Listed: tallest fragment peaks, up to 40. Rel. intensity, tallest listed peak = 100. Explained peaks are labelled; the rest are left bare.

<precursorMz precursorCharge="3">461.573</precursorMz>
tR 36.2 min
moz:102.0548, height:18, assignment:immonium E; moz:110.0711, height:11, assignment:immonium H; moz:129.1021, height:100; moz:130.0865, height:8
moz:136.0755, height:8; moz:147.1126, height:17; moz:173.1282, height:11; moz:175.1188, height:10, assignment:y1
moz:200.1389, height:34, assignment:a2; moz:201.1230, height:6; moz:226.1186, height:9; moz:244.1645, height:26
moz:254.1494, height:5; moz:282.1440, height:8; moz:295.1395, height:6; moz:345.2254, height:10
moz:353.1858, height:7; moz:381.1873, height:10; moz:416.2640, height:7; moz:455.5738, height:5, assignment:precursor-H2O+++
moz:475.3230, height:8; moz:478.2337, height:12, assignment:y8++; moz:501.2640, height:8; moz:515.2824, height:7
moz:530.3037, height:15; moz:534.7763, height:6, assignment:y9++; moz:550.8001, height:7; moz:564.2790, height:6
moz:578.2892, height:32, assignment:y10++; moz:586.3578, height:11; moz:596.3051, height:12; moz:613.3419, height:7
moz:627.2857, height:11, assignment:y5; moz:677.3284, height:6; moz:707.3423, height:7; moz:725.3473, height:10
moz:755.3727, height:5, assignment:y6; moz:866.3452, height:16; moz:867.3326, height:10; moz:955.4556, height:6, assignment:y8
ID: NISIAEKGHEER (probable)
Modifications: none
Calculated mass: 1381.6950 Da
Share of listed intensity explained: 29%
Bond coverage: 6 of 11
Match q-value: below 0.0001

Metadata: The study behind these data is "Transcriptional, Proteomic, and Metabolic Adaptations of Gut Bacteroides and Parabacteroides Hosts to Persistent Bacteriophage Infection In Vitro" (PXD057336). Proteolytic enzyme: trypsin. Fragmentation by HCD; spectra measured on Orbitrap Exploris 480.